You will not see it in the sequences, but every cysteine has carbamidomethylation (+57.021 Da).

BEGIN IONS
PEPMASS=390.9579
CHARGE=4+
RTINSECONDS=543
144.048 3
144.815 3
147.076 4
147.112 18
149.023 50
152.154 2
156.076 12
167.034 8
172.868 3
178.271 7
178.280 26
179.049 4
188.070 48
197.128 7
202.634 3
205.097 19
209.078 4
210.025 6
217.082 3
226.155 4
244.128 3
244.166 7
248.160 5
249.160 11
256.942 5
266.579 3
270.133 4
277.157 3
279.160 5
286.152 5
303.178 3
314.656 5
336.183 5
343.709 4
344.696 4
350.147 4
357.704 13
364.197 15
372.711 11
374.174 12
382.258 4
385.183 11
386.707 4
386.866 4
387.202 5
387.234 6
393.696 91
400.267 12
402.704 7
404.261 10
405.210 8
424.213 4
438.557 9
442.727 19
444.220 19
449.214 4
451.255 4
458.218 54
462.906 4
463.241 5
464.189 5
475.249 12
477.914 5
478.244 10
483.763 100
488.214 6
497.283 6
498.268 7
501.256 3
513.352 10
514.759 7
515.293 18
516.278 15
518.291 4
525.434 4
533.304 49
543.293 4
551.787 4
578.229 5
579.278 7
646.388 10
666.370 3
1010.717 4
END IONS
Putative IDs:
  RERTQDEIERTK - firm
Modifications: none; Chemical formula: C62H109N23O24; Precursor error: +0.6 ppm; Explained intensity: 35%; Precursor neutral mass: 1559.802 Da
Peak annotations:
- y1, 147.112
- y3^2, 202.634
- y2, 248.160
- b2, 286.152
- b5^2, 336.183
- b6-NH3^2, 385.183
- internal-ERT, 387.202
- y3-NH3, 387.234
- b6^2, 393.696
- y3, 404.261
- b10^3, 438.557
- b7-H2O^2, 449.214
- b7^2, 458.218
- b8^2, 514.759
- y4-H2O, 515.293
- y4-NH3, 516.278
- y4, 533.304
- b9^2, 579.278
- y5, 646.388

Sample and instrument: Organisms in this study: Homo sapiens and Mus musculus. Conditions of this sample: genotype: JMJD5 catalytically dead mutant. Proteolysis: trypsin. Run on Orbitrap Fusion Lumos, fragmented with HCD.